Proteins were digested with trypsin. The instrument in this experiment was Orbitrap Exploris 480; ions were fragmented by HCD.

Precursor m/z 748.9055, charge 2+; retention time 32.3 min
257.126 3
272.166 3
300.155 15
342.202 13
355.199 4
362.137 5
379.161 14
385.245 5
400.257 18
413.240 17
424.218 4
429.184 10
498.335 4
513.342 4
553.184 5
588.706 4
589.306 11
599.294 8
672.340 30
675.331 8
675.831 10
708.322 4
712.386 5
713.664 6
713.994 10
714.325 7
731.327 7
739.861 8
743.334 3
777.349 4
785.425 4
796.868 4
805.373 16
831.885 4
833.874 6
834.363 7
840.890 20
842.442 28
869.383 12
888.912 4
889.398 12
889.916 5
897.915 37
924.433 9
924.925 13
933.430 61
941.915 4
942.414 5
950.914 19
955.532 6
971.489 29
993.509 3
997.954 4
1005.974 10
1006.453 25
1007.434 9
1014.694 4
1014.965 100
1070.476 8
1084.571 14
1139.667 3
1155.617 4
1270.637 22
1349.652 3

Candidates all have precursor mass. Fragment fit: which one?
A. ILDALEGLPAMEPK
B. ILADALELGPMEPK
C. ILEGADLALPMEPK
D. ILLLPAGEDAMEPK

The answer is A, ILDALEGLPAMEPK.

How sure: 0.99
Ion assignments:
| m/z | ion |
|---|---|
| 300.155 | LDA internal |
| 342.202 | b3+ |
| 355.199 | y3-H2O+ |
| 385.245 | a4+ |
| 413.240 | b4+ |
| 429.184 | PAME internal |
| 672.340 | y6+ |
| 712.386 | b7+ |
| 785.425 | y7+ |
| 842.442 | y8+ |
| 971.489 | y9+ |
| 1084.571 | y10+ |
| 1155.617 | y11+ |
| 1270.637 | y12+ |